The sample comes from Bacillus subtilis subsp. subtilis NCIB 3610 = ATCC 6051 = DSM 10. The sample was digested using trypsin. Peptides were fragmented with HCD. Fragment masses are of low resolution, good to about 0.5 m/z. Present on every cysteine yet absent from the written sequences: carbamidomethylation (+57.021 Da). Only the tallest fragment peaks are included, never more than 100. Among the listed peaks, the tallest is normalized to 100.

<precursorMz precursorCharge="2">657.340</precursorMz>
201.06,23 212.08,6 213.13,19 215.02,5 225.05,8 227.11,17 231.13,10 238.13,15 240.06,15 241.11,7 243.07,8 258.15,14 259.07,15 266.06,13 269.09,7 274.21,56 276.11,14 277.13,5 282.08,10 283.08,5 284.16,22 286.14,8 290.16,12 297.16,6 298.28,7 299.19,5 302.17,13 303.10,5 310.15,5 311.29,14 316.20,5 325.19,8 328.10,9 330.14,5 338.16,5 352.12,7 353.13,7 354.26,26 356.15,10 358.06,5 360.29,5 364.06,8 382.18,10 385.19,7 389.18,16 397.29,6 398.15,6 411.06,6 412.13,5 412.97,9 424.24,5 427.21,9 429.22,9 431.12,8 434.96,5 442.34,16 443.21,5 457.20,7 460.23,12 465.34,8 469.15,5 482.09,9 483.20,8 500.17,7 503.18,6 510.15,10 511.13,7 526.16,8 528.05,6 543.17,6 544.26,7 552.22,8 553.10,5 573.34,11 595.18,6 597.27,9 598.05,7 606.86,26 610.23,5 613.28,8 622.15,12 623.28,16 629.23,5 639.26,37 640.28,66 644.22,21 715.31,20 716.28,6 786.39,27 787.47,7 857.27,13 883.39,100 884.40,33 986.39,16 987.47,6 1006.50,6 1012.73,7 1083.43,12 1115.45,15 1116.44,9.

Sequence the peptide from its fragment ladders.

Neutral precursor mass: 1312.665 Da, from m/z 657.340 at charge 2+.

Reading from the C-terminal end, the y series starts at water plus a proton (19.018):
y2 274.21: +255.19 = possibly R + V (order not shown)
y3 389.18: +114.97 = D
y4 460.23: +71.05 = A
y5 573.34: +113.11 = L/I
y6 644.22: +70.88 = A
y7 715.31: +71.09 = A
y8 786.39: +71.08 = A
y9 883.39: +97.00 = P
y11 1083.43: +200.04 = possibly A + E, or L/I + S, or T + V (order not shown)
Last y ion to whole peptide (MH+): 230.24 = possibly D + D, or E + T, or M + V (order not shown)

In the b series, reading runs from the N-terminus and begins at a proton (1.007):
b2 231.13: +230.12 = possibly D + D, or E + T, or M + V (order not shown)
b3 302.17: +71.04 = A
b4 431.12: +128.95 = E

The steps fix (230.12 Da)AEPAAALAD(255.19 Da), where a mass stands for residues that they leave open. L is written for L/I.

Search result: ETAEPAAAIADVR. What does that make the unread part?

230.12: ET, 230.090 by calculation
255.19: VR, 255.170 by calculation
Calculated mass 1312.662 Da; observed 1312.665 Da.

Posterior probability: 0.99
Matched peaks: {"231.13": "b2", "274.21": "y2", "302.17": "b3", "389.18": "y3", "431.12": "b4", "442.34": "y9^2", "460.23": "y4", "500.17": "a5", "510.15": "b5-H2O", "573.34": "y5", "644.22": "y6", "715.31": "y7", "716.28": "y7 M+1", "786.39": "y8", "787.47": "y8 M+1", "883.39": "y9", "884.40": "y9 M+1", "1083.43": "y11"}